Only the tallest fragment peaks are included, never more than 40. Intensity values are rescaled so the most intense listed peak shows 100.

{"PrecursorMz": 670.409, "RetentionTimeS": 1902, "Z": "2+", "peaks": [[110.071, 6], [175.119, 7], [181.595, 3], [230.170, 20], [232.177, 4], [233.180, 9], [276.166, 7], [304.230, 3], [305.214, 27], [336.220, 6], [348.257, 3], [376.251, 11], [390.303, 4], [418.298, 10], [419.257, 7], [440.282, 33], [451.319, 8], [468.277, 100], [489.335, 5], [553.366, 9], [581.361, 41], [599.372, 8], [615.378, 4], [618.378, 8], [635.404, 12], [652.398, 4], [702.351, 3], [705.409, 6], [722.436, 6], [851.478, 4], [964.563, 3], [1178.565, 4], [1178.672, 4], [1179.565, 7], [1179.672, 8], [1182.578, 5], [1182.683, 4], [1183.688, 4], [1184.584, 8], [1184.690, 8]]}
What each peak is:
451.319: y1
635.404: y3
722.436: y4
851.478: y5
964.563: y6
376.251: b1
489.335: b2
618.378: b3
705.409: b4
348.257: a1
305.214: whole tag
Peptide call: (tmtpro)-AIESPSK(tmtpro)
Assignment confidence: secure, 99%
Alternative assignments: none
Matched intensity: 22% | Backbone bonds with an ion: 5 of 6 | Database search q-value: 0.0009 | Organism: Mus musculus | Order taken from the database: P5-S6

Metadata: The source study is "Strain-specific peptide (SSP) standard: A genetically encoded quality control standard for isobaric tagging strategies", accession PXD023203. Origin (species): Mus musculus. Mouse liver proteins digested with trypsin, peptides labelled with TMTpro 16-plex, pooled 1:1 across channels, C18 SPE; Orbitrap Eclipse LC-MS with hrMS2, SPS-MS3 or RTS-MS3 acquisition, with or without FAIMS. Conditions of this sample: material: liver; mixed channels: liver from 8 mouse strains (129S1/SvImJ, A/J, C57BL/6J, CAST/EiJ, NOD/ShiLtJ, NZO/HlLtJ, PWK/PhJ, WSB/EiJ). The protease here was trypsin. Which instrument and fragmentation? Orbitrap Eclipse and HCD.